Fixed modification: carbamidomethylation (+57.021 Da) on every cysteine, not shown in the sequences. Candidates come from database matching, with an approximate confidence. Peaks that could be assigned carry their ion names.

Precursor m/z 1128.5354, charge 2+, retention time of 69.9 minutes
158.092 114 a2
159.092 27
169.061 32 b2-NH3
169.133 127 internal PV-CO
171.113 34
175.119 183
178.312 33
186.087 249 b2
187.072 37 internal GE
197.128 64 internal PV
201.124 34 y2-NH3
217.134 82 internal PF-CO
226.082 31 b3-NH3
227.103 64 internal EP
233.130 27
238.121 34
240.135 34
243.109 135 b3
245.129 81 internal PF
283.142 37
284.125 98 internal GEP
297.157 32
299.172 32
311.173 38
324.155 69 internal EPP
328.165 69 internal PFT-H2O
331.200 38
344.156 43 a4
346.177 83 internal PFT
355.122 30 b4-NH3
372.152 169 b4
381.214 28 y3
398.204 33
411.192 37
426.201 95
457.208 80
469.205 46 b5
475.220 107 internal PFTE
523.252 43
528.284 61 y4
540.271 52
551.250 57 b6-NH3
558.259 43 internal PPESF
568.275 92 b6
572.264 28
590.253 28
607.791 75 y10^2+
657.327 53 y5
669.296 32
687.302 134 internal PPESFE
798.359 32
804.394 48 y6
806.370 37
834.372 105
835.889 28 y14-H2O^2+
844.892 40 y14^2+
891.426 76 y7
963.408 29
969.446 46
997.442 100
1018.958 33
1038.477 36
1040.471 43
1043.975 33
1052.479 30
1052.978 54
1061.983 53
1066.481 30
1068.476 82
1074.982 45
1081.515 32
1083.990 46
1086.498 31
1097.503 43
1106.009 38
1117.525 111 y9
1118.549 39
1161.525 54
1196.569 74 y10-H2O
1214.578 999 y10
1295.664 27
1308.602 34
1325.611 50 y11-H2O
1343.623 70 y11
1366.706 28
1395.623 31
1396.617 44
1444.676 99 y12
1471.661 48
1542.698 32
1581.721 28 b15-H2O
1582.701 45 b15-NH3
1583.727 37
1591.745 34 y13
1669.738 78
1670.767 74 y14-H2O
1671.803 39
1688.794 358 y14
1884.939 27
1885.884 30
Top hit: NAGEPVPFTEPPESFEFYAK
Confidence: high
Runners-up: none found
Mods: none
Molecular formula: C106H146N22O33
Theoretical neutral mass: 2255.0423 Da
Explained intensity: 64%
Cleavages seen: 15 of 19
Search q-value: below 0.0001
Protein match: Leucine-rich PPR motif-containing protein, mitochondrial (LRPPRC, A0A6J2FD72)
Residues whose order the peaks leave open: N1-A2, P12-E13, Y18-K20

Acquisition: The sample material stems from Zalophus californianus. Recorded for this sample: material: cerebrospinal fluid; setting: stranded animals in rehabilitation, collected post-mortem. Cleaved with trypsin. Instrument: Orbitrap Fusion Lumos.